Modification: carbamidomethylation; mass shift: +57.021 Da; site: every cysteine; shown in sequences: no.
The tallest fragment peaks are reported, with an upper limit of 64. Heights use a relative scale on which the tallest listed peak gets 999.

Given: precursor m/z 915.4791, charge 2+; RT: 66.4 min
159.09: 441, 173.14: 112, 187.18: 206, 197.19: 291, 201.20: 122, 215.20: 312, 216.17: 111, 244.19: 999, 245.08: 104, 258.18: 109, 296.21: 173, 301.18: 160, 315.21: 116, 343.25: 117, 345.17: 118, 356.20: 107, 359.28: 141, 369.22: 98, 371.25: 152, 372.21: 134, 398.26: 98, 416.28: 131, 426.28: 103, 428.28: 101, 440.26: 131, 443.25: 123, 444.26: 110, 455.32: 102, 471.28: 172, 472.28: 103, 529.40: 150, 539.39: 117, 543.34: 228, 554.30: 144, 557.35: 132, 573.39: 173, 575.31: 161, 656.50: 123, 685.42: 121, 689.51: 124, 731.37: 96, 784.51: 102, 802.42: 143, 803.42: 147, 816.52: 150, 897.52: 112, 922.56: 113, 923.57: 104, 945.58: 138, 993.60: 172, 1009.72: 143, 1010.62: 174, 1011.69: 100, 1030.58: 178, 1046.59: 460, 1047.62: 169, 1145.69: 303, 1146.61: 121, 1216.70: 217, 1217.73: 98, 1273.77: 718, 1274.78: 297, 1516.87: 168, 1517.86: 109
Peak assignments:
y(2) 244.19
y(3) 359.28
y(5) 543.34
y(6) 656.50
y(7) 816.52
y(8) 945.58
y(9) 1046.59
y(10) 1145.69
y(10)++ 573.39
y(11) 1216.70
y(12) 1273.77
y(14) 1516.87
b(2) 215.20
b(4) 371.25
b(5) 557.35
b(7) 685.42
b(8) 784.51
y(4)-NH3 455.32
b(2)-H2O 197.19
b(3)-H2O 296.21
b(5)-H2O 539.39
a(2) 187.18
a(4) 343.25
a(5) 529.40
immonium W 159.09
y(9) 13C 1047.62
y(10) 13C 1146.61
y(11) 13C 1217.73
y(12) 13C 1274.78
y(14) 13C 1517.86
First choice: ITVGWGAVTECLALDPK - confident
Modified residues: only the fixed ones
Intensity explained: 62%
Bonds covered: 13 of 16
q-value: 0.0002
Taxon: Trypanosoma brucei
Observed mass: 1828.944 Da
Stretches of unproven order: I1-T2, A13-L14, P16-K17

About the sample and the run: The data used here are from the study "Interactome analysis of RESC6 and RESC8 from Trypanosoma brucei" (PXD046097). Organism(s): Trypanosoma brucei. Sample conditions: strain: procyclic form 29-13; material: mitochondrial extract; extract: streptavidin pulldown of biotinylated proteins; genotype: RESC8-TurboID, RESC14 RNAi. Peptides were produced with trypsin as the protease. Spectra were recorded on Orbitrap Fusion Lumos using HCD fragmentation. Fragments were measured at unit resolution, so match them within 0.5 m/z.